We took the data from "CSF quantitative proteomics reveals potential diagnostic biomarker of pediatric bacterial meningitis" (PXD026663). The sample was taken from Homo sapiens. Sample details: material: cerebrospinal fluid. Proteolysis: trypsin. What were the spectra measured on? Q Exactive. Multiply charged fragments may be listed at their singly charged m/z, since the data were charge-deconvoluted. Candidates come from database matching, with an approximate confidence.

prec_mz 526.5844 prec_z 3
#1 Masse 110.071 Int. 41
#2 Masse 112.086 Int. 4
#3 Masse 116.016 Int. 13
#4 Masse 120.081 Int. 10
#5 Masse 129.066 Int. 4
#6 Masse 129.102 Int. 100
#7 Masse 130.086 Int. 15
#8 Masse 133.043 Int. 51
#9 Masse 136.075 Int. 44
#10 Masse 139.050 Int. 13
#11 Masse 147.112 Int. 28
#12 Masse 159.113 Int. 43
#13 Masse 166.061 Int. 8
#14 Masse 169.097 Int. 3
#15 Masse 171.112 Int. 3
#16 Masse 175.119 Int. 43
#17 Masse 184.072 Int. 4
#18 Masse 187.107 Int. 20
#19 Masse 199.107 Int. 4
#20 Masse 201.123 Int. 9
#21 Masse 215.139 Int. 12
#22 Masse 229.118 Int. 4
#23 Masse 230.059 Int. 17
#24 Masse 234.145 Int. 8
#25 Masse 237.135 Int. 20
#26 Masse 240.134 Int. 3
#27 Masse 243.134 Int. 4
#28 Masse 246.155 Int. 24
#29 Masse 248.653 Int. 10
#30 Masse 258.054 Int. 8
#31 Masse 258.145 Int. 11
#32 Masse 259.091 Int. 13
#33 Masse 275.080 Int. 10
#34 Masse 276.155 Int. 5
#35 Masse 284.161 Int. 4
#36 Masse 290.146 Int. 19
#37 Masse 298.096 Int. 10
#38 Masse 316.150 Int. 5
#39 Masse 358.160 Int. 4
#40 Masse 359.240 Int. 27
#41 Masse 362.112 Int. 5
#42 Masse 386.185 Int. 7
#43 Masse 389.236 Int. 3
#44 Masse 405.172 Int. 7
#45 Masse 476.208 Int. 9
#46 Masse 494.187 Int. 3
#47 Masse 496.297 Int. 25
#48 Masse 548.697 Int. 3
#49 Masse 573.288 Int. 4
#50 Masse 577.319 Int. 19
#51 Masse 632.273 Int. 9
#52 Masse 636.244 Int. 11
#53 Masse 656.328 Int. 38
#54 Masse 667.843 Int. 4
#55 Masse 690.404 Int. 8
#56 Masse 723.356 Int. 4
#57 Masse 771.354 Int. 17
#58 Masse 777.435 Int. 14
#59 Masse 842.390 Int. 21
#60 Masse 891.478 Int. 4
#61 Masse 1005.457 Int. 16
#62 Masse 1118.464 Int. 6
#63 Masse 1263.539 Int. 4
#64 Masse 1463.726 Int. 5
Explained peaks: 147.112 is y1 +K; 276.155 is y2 +E; 187.107 is y3(2+) +P; 573.288 is y5 +EA; 1005.457 is b11; 129.102 is y1-H2O; 130.086 is y1-NH3; 258.145 is y2-H2O
ID: KTQSSGSGQGSEAPEK
Certainty: good
Modified residues: none
Matched intensity: 21%
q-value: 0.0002
From protein: Otoferlin (OTOF, Q9HC10)
Position in protein: 1385-1400
Taxon: Homo sapiens
Residues whose order the peaks leave open: K1-S11, E12-A13